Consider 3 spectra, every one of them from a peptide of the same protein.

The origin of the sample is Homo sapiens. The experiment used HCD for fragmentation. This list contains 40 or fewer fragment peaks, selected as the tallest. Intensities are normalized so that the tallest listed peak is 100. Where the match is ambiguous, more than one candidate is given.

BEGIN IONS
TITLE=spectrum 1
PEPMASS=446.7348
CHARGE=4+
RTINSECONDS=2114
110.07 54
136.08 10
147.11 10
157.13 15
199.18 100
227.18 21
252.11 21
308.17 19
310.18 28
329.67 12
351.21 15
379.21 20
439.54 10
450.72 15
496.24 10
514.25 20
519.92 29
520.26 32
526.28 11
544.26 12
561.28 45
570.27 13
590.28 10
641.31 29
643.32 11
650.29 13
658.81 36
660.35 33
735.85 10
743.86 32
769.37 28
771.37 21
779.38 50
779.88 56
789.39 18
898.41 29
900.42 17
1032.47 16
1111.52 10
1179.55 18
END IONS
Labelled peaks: 147.11 y1, 310.18 y2, 561.28 y4, 660.35 y5, 789.39 y6, 1032.47 y8, 1179.55 y9, 590.28 y9++, 658.81 y10++, 439.54 y10+++, 743.86 y12++, 496.24 y12+++, 779.38 y13++, 519.92 y13+++, 227.18 b2, 544.26 y4-NH3, 643.32 y5-NH3, 900.42 y7-NH3, 450.72 y7-NH3++, 650.29 y10-NH3++, 199.18 a2, 252.11 int NH, 308.17 int GLH, 379.21 int AGLH, 514.25 int VNHY, 110.07 immonium H, 136.08 immonium Y, 520.26 y13+++ isotope, 779.88 y13++ isotope
ID: IIAGLHFDQEVNHYK
Confidence: very strong
Could also be: none close

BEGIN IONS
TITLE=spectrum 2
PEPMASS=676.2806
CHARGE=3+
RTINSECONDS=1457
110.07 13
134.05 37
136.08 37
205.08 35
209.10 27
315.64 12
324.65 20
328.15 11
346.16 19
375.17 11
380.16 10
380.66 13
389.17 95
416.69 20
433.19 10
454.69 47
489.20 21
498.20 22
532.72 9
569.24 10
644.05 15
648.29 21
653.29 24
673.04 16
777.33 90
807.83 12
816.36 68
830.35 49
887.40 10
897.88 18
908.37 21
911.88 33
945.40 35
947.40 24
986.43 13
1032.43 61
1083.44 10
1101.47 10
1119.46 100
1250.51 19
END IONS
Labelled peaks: 134.05 y1, 205.08 y2, 653.29 y5, 816.36 y6, 945.40 y7, 1032.43 y8, 1119.46 y9, 1250.51 y10, 209.10 b2, 346.16 b3, 433.19 b4, 648.29 b6, 324.65 b6++, 777.33 b7, 389.17 b7++, 908.37 b8, 454.69 b8++, 498.20 b9++, 830.35 b14++, 911.88 b15++, 947.40 b16++, 328.15 b3-H2O, 315.64 b6-H2O++, 380.16 b7-H2O++, 380.66 b7-NH3++, 489.20 b9-H2O++, 532.72 b10-H2O++, 110.07 immonium H, 136.08 immonium Y
ID: AHHSSQEMSSEYREYAD
Confidence: very strong
Could also be: none close

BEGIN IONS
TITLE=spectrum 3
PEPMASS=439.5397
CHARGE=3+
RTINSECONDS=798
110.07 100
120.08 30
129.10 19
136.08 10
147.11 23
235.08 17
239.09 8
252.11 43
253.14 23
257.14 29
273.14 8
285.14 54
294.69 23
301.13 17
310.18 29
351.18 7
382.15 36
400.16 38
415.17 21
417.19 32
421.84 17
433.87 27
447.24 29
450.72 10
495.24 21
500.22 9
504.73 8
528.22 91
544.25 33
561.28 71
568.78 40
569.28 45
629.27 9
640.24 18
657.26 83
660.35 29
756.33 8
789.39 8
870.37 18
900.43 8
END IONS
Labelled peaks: 147.11 y1, 310.18 y2, 447.24 y3, 561.28 y4, 660.35 y5, 789.39 y6, 285.14 b2, 400.16 b3, 528.22 b4, 657.26 b5, 756.33 b6, 870.37 b7, 129.10 y1-H2O, 544.25 y4-NH3, 900.43 y7-NH3, 450.72 y7-NH3++, 382.15 b3-H2O, 640.24 b5-NH3, 257.14 a2, 500.22 a4, 629.27 a5, 433.87 parent-NH3+++, 252.11 int NH, 273.14 int HY-CO, 301.13 int HY, 351.18 int VNH, 415.17 int NHY, 110.07 immonium H, 120.08 immonium F, 136.08 immonium Y
ID: HFDQEVNHYK
Confidence: very strong
Could also be: none close

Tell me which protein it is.
Ethanolamine-phosphate cytidylyltransferase (PCYT2, Q99447).

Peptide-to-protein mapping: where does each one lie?
AHHSSQEMSSEYREYAD (159-175), IIAGLHFDQEVNHYK (245-259), HFDQEVNHYK (250-259).

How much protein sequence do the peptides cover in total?
Out of 389 residues, 32; that is 8%.